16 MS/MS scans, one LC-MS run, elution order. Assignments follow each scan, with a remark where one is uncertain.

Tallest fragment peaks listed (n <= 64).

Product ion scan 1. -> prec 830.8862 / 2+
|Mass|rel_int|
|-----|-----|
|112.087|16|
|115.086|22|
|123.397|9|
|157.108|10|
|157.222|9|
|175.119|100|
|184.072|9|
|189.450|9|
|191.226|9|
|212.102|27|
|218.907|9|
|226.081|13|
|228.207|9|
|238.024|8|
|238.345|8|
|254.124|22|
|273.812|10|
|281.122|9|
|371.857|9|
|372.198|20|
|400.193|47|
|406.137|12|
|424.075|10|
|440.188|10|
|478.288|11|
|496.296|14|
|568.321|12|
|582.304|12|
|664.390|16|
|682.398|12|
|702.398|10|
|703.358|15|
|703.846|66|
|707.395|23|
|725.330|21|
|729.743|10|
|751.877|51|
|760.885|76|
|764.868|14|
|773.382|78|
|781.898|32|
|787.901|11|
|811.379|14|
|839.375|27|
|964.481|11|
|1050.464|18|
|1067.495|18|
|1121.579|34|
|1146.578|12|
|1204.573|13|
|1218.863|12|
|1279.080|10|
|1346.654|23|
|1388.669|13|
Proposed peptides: {"(ac)-SNRPNNNPGGS(ph)LRR": "90%"}
Marked peaks: y1 at 175.12, b3 at 400.19, b6 at 725.33, b7 at 839.38, b10 at 1050.46, y1-H2O at 157.11, y11-H3PO4^2 at 582.30, b2-H2O at 226.08, b13-H3PO4 at 1388.67, a3 at 372.20, a7 at 811.38, p-H3PO4^2 at 781.90, internal PGG at 212.10, internal PNNN at 440.19, Imm-R-NH3 at 112.09

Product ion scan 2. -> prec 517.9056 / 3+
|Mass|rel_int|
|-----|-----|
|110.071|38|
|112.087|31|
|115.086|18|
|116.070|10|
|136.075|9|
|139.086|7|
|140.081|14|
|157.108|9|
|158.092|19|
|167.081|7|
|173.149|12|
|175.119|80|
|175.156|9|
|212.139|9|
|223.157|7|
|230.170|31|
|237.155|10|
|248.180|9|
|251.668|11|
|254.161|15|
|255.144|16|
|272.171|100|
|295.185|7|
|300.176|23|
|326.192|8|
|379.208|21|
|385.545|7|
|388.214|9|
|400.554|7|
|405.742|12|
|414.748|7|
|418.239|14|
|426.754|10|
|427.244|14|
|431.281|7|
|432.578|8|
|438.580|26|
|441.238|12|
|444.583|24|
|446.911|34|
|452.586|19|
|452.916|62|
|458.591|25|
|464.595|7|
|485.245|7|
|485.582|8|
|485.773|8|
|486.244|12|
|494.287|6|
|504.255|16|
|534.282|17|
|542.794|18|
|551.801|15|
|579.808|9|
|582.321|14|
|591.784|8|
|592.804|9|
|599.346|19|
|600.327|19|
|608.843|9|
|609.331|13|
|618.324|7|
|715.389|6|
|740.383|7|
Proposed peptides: {"(tmt)-SRGS(ph)PRYS(ph)PR": "95%", "(tmt)-S(ph)RGSPRYS(ph)PR": "5%"}
Marked peaks for the leading candidate: y1 at 175.12, y2 at 272.17, b2^2 at 237.16, y1-H2O at 157.11, y1-NH3 at 158.09, y2-H2O at 254.16, y2-NH3 at 255.14, y4-H3PO4 at 504.26, y6-H3PO4^2 at 379.21, b4-H3PO4 at 599.35, b4-H3PO4^2 at 300.18, b6-H3PO4^2 at 426.75, b8-H3PO4^2 at 591.78, p-H3PO4^3 at 485.25, Imm-R-NH3 at 112.09, Imm-Y at 136.08, cleaved tag at 230.17, p-H3PO4^3 iso1 at 485.58

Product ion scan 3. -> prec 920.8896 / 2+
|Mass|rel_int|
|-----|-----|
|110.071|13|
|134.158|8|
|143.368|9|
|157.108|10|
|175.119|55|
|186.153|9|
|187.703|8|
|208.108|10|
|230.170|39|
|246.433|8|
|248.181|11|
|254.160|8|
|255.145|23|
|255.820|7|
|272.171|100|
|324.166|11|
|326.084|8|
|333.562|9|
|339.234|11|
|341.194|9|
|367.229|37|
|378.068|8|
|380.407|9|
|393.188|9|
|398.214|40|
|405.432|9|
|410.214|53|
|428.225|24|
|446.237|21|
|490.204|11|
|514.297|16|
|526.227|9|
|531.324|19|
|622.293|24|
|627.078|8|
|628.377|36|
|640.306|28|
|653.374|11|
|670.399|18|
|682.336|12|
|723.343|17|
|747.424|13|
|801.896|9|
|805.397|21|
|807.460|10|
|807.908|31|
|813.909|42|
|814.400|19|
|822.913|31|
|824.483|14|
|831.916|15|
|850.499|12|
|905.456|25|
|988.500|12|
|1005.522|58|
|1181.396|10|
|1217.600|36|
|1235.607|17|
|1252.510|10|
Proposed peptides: {"(tmt)-HFRHDT(ph)PDSS(ph)PR": "98%"}
Marked peaks: y1 at 175.12, y2 at 272.17, b1 at 367.23, b2 at 514.30, b3 at 670.40, b4 at 807.46, y1-H2O at 157.11, y2-H2O at 254.16, y2-NH3 at 255.15, y3-H3PO4 at 341.19, y4-H3PO4 at 428.23, y6-H3PO4 at 640.31, b3-NH3 at 653.37, b5-NH3 at 905.46, b6-H3PO4 at 1005.52, b8-H3PO4 at 1217.60, a1 at 339.23, Imm-H at 110.07, cleaved tag at 230.17

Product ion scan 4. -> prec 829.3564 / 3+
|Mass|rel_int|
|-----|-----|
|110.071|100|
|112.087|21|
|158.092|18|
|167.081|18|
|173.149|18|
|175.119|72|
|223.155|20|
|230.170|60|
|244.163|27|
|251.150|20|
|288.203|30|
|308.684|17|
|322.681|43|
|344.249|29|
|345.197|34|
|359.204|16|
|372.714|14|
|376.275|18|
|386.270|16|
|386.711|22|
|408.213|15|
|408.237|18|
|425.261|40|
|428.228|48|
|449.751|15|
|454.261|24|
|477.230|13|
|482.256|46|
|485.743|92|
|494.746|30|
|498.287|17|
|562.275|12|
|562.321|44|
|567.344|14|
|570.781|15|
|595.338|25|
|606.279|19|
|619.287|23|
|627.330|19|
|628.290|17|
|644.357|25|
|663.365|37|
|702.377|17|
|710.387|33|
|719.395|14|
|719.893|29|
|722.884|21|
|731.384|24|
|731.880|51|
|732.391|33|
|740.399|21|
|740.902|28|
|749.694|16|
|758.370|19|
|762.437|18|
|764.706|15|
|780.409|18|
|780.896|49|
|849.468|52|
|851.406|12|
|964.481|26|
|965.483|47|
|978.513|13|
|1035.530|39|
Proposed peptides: {"(tmt)-REEQT(ph)DT(ph)SDGESVTHHIR": "55%", "(tmt)-REEQT(ph)DTS(ph)DGESVTHHIR": "45%"}
Marked peaks for the leading candidate: y1 at 175.12, y2 at 288.20, y3 at 425.26, y4 at 562.32, y5 at 663.37, y6 at 762.44, y7 at 849.47, y8 at 978.51, y9 at 1035.53, b1 at 386.27, b3 at 644.36, b3^2 at 322.68, b4^2 at 386.71, y1-NH3 at 158.09, y3-NH3 at 408.24, y6-H2O^2 at 372.71, b2-NH3 at 498.29, b3-NH3 at 627.33, b5-H3PO4^2 at 428.23, b6-H3PO4^2 at 485.74, internal HI-CO at 223.16, internal HI at 251.15, Imm-H at 110.07, Imm-R-NH3 at 112.09, cleaved tag at 230.17

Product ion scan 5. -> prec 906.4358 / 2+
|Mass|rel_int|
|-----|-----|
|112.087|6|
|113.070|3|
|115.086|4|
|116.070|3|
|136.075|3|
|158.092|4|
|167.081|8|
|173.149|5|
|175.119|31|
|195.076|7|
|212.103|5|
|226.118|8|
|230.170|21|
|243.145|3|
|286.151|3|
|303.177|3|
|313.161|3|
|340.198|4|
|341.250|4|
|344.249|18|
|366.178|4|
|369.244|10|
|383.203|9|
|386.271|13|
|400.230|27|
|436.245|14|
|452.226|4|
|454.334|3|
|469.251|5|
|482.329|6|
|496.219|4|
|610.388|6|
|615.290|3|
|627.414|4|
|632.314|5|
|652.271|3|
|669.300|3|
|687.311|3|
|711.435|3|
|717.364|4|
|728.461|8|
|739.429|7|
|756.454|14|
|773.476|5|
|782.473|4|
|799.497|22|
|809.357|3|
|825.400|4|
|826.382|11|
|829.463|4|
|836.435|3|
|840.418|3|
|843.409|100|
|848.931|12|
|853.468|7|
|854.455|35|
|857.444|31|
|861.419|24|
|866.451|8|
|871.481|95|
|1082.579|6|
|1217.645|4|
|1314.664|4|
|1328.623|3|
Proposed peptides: {"(tmt)-RLQEDPNYS(ph)PQR": "99%"}
Marked peaks: y1 at 175.12, y2 at 303.18, y3 at 400.23, b1 at 386.27, b3 at 627.41, b4 at 756.45, b5 at 871.48, b7 at 1082.58, y1-NH3 at 158.09, y2-NH3 at 286.15, y3-NH3 at 383.20, y4-H3PO4 at 469.25, y5-H3PO4 at 632.31, y7-H3PO4 at 843.41, y11-H3PO4 at 1328.62, b2-NH3 at 482.33, b3-NH3 at 610.39, b4-NH3 at 739.43, b5-H2O at 853.47, b5-NH3 at 854.46, b9-H3PO4 at 1314.66, a4 at 728.46, p-H3PO4^2 at 857.44, internal PN at 212.10, internal PQ at 226.12, Imm-R-NH3 at 112.09, Imm-Y at 136.08, cleaved tag at 230.17

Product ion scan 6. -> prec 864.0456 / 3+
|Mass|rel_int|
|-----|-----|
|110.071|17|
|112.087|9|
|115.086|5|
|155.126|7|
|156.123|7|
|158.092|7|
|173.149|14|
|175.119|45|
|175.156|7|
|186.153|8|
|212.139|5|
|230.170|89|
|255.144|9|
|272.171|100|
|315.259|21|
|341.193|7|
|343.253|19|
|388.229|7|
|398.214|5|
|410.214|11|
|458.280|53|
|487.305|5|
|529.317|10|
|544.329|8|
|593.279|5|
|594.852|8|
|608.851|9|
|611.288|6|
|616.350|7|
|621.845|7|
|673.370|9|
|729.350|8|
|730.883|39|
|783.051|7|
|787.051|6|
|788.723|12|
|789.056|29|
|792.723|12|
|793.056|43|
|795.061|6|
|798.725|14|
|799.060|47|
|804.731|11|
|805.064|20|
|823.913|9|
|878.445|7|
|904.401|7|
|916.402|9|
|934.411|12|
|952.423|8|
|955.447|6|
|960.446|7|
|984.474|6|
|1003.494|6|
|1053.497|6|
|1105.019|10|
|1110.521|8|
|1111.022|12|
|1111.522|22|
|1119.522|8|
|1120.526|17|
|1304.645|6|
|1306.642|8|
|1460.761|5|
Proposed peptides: {"(tmt)-IDASK(tmt)NEEDEGHSNS(ph)S(ph)PR": "55%", "(tmt)-IDASK(tmt)NEEDEGHS(ph)NSS(ph)PR": "45%"}
Marked peaks for the leading candidate: y1 at 175.12, y2 at 272.17, b1 at 343.25, b2 at 458.28, b3 at 529.32, b4 at 616.35, b5^2 at 487.31, b6^2 at 544.33, b7^2 at 608.85, b8^2 at 673.37, b9 at 1460.76, b9^2 at 730.88, b11^2 at 823.91, y1-NH3 at 158.09, y2-NH3 at 255.14, y3-H3PO4 at 341.19, b14-NH3^2 at 984.47, a1 at 315.26, Imm-H at 110.07, Imm-R-NH3 at 112.09, cleaved tag at 230.17

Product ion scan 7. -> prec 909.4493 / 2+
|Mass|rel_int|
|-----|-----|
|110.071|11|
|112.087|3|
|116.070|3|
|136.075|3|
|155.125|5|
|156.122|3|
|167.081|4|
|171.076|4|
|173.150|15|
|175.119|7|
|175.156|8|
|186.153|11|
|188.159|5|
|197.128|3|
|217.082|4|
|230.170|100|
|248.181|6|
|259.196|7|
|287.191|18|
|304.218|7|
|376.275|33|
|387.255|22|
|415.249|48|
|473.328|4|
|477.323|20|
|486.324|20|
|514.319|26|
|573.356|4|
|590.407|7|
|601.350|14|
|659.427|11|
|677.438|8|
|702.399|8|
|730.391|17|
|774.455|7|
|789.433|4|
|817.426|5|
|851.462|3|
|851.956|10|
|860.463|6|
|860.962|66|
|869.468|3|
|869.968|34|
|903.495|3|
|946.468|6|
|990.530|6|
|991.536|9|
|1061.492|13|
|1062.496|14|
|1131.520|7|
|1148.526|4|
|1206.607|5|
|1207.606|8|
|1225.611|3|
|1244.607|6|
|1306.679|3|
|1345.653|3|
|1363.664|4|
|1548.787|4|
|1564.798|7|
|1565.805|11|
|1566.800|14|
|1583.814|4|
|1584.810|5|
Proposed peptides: {"(tmt)-GQVSESEDS(ph)ITK(tmt)": "99%"}
Marked peaks: y1 at 376.28, y2 at 477.32, y3 at 590.41, b1 at 287.19, b2 at 415.25, b3 at 514.32, b4 at 601.35, b5 at 730.39, b6 at 817.43, b7 at 946.47, b8 at 1061.49, y4-H3PO4 at 659.43, y5-H3PO4 at 774.46, y6-H3PO4 at 903.50, y7-H3PO4 at 990.53, y9-H3PO4 at 1206.61, a1 at 259.20, a2 at 387.26, a3 at 486.32, a4 at 573.36, a5 at 702.40, a6 at 789.43, p-H3PO4^2 at 860.46, cleaved tag at 230.17, b8 iso1 at 1062.50

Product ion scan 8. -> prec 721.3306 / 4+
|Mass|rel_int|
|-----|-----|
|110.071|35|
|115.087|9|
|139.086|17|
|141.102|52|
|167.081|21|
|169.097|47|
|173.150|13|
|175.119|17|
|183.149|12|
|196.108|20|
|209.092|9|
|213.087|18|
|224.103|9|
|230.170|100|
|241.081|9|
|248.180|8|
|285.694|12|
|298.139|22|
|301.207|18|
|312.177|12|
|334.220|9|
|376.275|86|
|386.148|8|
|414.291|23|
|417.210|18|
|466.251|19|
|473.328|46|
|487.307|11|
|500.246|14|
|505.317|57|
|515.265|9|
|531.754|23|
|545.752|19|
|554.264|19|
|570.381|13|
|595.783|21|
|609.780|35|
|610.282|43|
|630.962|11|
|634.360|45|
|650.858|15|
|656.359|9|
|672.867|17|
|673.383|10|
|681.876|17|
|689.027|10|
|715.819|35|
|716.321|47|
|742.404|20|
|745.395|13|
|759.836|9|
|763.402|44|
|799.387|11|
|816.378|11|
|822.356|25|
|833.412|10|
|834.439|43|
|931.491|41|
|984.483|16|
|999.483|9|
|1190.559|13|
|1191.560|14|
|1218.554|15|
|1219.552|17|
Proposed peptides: {"(tmt)-RSEAC(cam)PC(cam)QPDSGS(ph)PLPAEEEK(tmt)": "85%", "(tmt)-RSEAC(cam)PC(cam)QPDS(ph)GSPLPAEEEK(tmt)": "10%"}
Marked peaks for the leading candidate: y1 at 376.28, y2 at 505.32, y3 at 634.36, y4 at 763.40, y5 at 834.44, y6 at 931.49, y6^2 at 466.25, b4 at 673.38, b5 at 833.41, b5^2 at 417.21, b7^2 at 545.75, b8 at 1218.55, b8^2 at 609.78, b10^2 at 715.82, y2-H2O at 487.31, y4-H2O at 745.40, b4-NH3 at 656.36, b5-NH3 at 816.38, b13-H3PO4^2 at 822.36, a8 at 1190.56, internal PAE at 298.14, internal PC(cam)Q at 386.15, cleaved tag at 230.17, b8^2 iso1 at 610.28, b10^2 iso1 at 716.32, a8 iso1 at 1191.56, b8 iso1 at 1219.55

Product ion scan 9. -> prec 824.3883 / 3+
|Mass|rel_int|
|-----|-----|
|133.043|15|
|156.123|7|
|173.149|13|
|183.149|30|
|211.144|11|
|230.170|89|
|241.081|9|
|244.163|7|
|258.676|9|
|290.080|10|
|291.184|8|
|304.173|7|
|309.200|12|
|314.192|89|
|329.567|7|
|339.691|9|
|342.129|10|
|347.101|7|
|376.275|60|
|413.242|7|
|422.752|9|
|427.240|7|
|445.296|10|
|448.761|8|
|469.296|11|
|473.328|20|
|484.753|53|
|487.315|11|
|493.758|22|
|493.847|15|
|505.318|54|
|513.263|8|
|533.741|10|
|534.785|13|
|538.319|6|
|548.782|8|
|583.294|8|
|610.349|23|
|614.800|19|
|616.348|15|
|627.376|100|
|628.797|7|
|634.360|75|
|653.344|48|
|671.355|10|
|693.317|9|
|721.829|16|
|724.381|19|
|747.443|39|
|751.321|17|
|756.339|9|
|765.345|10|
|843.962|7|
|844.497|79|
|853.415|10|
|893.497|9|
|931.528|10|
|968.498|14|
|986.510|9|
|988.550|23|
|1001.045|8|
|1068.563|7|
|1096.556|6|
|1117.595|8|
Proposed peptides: {"(tmt)-TRGT(ph)PEDGAC(cam)EGSPLEEK(tmt)": "95%"}
Marked peaks: y1 at 376.28, y2 at 505.32, y3 at 634.36, y4 at 747.44, y5 at 844.50, y5^2 at 422.75, y6 at 931.53, y7 at 988.55, y8 at 1117.60, b2 at 487.32, b2^2 at 244.16, b7^2 at 533.74, y3-H2O at 616.35, b4-H3PO4 at 627.38, b4-H3PO4^2 at 314.19, b6-H3PO4^2 at 427.24, b7-H3PO4 at 968.50, b7-H3PO4^2 at 484.75, b8-H3PO4^2 at 513.26, b9-H3PO4 at 1096.56, b9-H3PO4^2 at 548.78, b10-H3PO4^2 at 628.80, b11-H3PO4^2 at 693.32, b12-H3PO4^2 at 721.83, b13-H3PO4^2 at 765.35, internal PL-CO at 183.15, internal PL at 211.14, internal C(cam)E at 290.08, internal PED at 342.13, internal C(cam)EG at 347.10, Imm-C(cam) at 133.04, cleaved tag at 230.17

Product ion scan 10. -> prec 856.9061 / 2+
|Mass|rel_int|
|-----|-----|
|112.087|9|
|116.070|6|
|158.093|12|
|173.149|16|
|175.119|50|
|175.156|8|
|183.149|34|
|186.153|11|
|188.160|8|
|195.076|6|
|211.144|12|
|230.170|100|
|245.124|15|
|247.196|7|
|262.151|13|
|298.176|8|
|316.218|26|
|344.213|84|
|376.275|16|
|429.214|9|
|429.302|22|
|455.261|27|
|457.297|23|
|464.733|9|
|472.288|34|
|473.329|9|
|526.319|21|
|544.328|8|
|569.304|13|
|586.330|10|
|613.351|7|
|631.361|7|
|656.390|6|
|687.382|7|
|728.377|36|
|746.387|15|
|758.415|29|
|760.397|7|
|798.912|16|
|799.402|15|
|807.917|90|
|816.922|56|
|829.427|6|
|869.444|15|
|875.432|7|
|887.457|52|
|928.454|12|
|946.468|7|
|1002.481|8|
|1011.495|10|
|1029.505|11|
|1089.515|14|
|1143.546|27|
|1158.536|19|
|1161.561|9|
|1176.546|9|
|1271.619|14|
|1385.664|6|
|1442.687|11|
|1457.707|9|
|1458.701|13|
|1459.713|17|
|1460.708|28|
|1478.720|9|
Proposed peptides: {"(tmt)-NLS(ph)SDEATNPISR": "75%", "(tmt)-NLSS(ph)DEATNPISR": "20%"}
Marked peaks for the leading candidate: y1 at 175.12, y2 at 262.15, y4 at 472.29, y5 at 586.33, y6 at 687.38, y7 at 758.42, y8 at 887.46, y9 at 1002.48, y10 at 1089.52, b1 at 344.21, b2 at 457.30, y1-NH3 at 158.09, y2-NH3 at 245.12, y4-NH3 at 455.26, y5-NH3 at 569.30, y8-H2O at 869.44, y11-H3PO4 at 1158.54, y12-H3PO4 at 1271.62, b3-H3PO4 at 526.32, b4-H3PO4 at 613.35, b5-H3PO4 at 728.38, b7-H3PO4 at 928.45, b8-H3PO4 at 1029.51, b9-H3PO4 at 1143.55, a1 at 316.22, a2 at 429.30, p-H3PO4^2 at 807.92, internal PI-CO at 183.15, internal PI at 211.14, internal PIS at 298.18, Imm-R-NH3 at 112.09, cleaved tag at 230.17

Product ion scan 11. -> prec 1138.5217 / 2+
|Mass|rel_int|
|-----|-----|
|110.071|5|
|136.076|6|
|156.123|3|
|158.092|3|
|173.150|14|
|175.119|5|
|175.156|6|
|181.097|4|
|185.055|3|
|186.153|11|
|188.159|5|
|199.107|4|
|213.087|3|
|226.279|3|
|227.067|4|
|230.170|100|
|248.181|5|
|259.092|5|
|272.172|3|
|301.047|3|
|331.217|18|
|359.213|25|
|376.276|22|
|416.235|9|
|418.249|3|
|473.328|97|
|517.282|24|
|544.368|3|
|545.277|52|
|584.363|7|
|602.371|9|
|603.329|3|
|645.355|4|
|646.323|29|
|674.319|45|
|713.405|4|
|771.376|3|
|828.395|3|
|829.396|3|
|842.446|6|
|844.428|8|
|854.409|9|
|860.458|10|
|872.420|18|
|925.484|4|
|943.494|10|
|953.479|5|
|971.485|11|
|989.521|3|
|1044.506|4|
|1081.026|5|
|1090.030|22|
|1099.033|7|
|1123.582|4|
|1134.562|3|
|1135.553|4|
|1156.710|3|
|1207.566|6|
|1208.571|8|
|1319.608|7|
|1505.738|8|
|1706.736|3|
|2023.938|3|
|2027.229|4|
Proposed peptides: {"(tmt)-EGEEPTVYS(ph)DEEEPK(tmt)": "99%"}
Marked peaks: y1 at 376.28, y2 at 473.33, y3 at 602.37, y5 at 860.46, b1 at 359.21, b2 at 416.24, b3 at 545.28, b4 at 674.32, b5 at 771.38, b6 at 872.42, b7 at 971.49, b8 at 1134.56, y3-H2O at 584.36, y4-H2O at 713.41, y5-H2O at 842.45, y7-H3PO4 at 1044.51, y8-H3PO4 at 1207.57, b6-H2O at 854.41, b7-H2O at 953.48, a1 at 331.22, a3 at 517.28, a4 at 646.32, a6 at 844.43, a7 at 943.49, internal PT-H2O at 181.10, internal PT at 199.11, internal EE at 259.09, Imm-Y at 136.08, cleaved tag at 230.17, y8-H3PO4 iso1 at 1208.57

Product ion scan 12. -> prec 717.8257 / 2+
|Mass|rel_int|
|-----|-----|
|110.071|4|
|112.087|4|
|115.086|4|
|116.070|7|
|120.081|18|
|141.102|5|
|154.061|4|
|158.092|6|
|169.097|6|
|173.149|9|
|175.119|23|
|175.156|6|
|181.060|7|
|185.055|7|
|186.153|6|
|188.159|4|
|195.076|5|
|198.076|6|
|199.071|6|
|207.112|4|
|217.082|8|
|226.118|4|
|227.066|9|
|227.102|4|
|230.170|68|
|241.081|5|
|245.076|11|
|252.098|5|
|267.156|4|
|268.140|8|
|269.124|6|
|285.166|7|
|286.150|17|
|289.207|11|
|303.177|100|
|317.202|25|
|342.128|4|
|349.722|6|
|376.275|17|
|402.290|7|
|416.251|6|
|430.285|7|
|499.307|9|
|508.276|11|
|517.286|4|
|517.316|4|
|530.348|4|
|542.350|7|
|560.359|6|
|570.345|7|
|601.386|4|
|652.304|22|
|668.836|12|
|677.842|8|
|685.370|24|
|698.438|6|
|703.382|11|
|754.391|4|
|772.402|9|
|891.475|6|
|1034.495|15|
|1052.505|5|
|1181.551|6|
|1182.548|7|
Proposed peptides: {"(tmt)-SIS(ph)ADSFDQR": "98%"}
Marked peaks: y1 at 175.12, y2 at 303.18, y5 at 652.30, b1 at 317.20, b2 at 430.29, y1-NH3 at 158.09, y2-H2O at 285.17, y2-NH3 at 286.15, b3-H3PO4 at 499.31, b4-H3PO4 at 570.35, b5-H3PO4 at 685.37, b6-H3PO4 at 772.40, b8-H3PO4 at 1034.50, a1 at 289.21, a2 at 402.29, p-H3PO4^2 at 668.84, Imm-R-NH3 at 112.09, Imm-F at 120.08, cleaved tag at 230.17

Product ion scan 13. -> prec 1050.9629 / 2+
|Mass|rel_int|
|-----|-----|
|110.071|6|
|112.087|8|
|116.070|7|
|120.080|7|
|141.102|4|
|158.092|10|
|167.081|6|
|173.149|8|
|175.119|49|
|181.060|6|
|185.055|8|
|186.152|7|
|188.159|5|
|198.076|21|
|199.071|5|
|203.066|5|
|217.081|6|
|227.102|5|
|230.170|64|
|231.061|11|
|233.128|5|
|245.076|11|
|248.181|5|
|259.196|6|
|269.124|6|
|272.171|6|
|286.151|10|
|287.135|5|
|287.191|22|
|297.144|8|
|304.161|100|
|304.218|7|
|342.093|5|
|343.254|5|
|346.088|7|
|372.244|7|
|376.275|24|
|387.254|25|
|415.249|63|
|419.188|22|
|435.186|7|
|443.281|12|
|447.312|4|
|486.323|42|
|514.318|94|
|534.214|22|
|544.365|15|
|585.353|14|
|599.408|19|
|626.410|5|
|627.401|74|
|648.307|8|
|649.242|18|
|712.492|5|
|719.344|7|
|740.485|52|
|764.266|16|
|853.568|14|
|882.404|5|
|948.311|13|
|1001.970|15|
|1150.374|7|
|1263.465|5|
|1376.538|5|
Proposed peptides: {"(tmt)-GQVIIISDS(ph)DDDDDER": "95%"}
Marked peaks: y1 at 175.12, y2 at 304.16, y3 at 419.19, y4 at 534.21, y5 at 649.24, y6 at 764.27, b1 at 287.19, b2 at 415.25, b3 at 514.32, b4 at 627.40, b5 at 740.49, b6 at 853.57, y1-NH3 at 158.09, y2-H2O at 286.15, y2-NH3 at 287.14, y8-H3PO4 at 948.31, y10-H3PO4 at 1150.37, y11-H3PO4 at 1263.47, y12-H3PO4 at 1376.54, a1 at 259.20, a2 at 387.25, a3 at 486.32, a4 at 599.41, a5 at 712.49, p-H3PO4^2 at 1001.97, internal SD-H2O at 185.06, internal SD at 203.07, internal DE-CO at 217.08, internal DD at 231.06, internal DE at 245.08, internal DDD at 346.09, Imm-R-NH3 at 112.09, cleaved tag at 230.17

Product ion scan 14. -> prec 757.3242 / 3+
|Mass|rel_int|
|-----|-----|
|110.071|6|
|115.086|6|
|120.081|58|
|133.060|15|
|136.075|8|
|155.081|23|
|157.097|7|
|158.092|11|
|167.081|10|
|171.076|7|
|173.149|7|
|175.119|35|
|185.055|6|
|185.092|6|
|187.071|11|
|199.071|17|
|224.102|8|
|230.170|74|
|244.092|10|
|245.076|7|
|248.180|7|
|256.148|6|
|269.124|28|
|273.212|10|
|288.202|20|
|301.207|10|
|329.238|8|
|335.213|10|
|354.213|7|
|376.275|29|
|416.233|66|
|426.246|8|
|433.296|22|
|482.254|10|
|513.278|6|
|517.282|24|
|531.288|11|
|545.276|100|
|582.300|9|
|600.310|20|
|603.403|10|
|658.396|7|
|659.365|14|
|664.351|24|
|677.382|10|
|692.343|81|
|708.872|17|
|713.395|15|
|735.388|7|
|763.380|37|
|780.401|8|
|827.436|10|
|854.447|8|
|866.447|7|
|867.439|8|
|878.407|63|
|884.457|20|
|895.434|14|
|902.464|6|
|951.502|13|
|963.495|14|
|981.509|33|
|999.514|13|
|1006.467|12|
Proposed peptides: {"(tmt)-ADEFADQS(ph)PGNLSS(ph)SSLR": "45%", "(tmt)-ADEFADQS(ph)PGNLSSSS(ph)LR": "25%", "(tmt)-ADEFADQS(ph)PGNLSSS(ph)SLR": "15%", "(tmt)-ADEFADQS(ph)PGNLS(ph)SSSLR": "10%"}
Marked peaks for the leading candidate: y1 at 175.12, y2 at 288.20, b1 at 301.21, b2 at 416.23, b3 at 545.28, b4 at 692.34, b5 at 763.38, b6 at 878.41, b7 at 1006.47, y1-NH3 at 158.09, y5-H3PO4 at 531.29, y9-H3PO4 at 902.46, y10-H3PO4 at 999.51, a1 at 273.21, a3 at 517.28, a4 at 664.35, a5 at 735.39, internal PG at 155.08, internal AD at 187.07, internal DQ at 244.09, internal DE at 245.08, internal PGN at 269.12, Imm-F at 120.08, cleaved tag at 230.17

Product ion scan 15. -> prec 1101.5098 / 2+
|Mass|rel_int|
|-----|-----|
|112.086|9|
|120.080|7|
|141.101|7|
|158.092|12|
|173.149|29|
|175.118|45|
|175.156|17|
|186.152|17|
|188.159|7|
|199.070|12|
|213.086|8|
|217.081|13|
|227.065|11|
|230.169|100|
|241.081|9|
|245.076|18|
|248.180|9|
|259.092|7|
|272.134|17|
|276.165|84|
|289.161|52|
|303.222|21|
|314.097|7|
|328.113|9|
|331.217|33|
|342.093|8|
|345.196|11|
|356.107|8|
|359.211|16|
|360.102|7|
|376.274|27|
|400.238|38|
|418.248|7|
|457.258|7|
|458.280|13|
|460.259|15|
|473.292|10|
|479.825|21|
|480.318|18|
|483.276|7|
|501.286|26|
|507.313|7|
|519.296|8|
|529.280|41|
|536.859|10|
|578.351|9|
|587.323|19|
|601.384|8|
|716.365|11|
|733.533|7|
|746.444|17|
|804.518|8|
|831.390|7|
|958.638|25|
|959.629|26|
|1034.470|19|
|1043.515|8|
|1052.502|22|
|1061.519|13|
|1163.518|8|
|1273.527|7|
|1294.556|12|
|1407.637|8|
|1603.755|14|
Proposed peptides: {"(tmt)-TST(ph)PVIMEGVQEETDTR": "95%"}
Marked peaks: y1 at 175.12, y2 at 276.17, y9 at 1034.47, y10 at 1163.52, y11 at 1294.56, y12 at 1407.64, y14 at 1603.76, b1 at 331.22, b2 at 418.25, y1-NH3 at 158.09, b2-H2O at 400.24, b3-H3PO4 at 501.29, a1 at 303.22, Imm-R-NH3 at 112.09, cleaved tag at 230.17

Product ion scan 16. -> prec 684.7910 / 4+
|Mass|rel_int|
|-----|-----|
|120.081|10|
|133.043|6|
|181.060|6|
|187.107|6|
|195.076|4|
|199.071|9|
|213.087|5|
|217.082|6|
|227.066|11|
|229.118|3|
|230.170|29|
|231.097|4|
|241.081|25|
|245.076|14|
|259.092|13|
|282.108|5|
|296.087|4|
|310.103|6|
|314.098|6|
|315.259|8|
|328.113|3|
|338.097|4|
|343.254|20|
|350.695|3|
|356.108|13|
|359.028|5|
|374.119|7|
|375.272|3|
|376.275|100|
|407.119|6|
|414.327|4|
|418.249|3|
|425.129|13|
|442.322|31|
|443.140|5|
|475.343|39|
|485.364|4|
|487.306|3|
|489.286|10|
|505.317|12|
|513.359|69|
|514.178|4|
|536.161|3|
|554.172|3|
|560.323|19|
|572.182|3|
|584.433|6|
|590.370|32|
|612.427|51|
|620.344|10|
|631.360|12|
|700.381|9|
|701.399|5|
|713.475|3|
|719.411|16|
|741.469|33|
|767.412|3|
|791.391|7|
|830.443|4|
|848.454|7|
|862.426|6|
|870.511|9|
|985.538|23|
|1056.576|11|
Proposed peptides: {"(tmt)-TSAAAC(cam)AVT(ph)DLS(ph)DDSDFDEK(tmt)": "45%", "(tmt)-TSAAAC(cam)AVT(ph)DLSDDS(ph)DFDEK(tmt)": "25%", "(tmt)-TSAAAC(cam)AVTDLS(ph)DDS(ph)DFDEK(tmt)": "25%"}
Marked peaks for the leading candidate: y1 at 376.28, y2 at 505.32, y3 at 620.34, y4 at 767.41, b2 at 418.25, b3 at 489.29, b4 at 560.32, b5 at 631.36, b6 at 791.39, b7 at 862.43, y2-H2O at 487.31, Imm-F at 120.08, Imm-C(cam) at 133.04, cleaved tag at 230.17

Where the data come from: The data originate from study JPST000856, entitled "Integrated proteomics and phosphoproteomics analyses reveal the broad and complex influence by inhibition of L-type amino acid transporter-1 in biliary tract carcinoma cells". The material is from Homo sapiens. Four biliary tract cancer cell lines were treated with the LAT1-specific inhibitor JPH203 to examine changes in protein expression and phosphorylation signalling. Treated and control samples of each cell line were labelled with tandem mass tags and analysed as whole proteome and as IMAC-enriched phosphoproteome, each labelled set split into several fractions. Sample details: strain: KKU-055; material: biliary tract cancer cells; extract: IMAC phosphopeptide enrichment. The protease here was trypsin. The mass spectrometer was Q Exactive.